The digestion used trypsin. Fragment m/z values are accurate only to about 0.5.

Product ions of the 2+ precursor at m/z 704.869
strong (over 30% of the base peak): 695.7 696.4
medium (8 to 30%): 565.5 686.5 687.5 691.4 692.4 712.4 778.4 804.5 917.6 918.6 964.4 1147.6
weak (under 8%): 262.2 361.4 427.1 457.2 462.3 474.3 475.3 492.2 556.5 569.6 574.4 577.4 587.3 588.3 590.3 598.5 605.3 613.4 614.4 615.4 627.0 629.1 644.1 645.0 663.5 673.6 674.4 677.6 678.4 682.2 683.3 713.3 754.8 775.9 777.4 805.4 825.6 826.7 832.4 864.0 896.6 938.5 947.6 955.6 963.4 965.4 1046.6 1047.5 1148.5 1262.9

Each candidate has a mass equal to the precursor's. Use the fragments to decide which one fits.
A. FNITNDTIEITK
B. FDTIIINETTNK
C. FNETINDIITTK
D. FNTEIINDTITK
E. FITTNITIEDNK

The answer is D.

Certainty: confident, 99%
Assigned peaks:
695.7,parent-H2O++
804.5,y7
691.4,y6
917.6,y8
1147.6,y10
565.5,y10-H2O++
918.6,y8 isotope
692.4,y6 isotope
805.4,y7 isotope
1046.6,y9
1148.5,y10 isotope
605.3,b5
587.3,b5-H2O
262.2,b2
492.2,b4
832.4,b7
474.3,b4-H2O
947.6,b8
574.4,y10++
462.3,y4
361.4,y3
1047.5,y9 isotope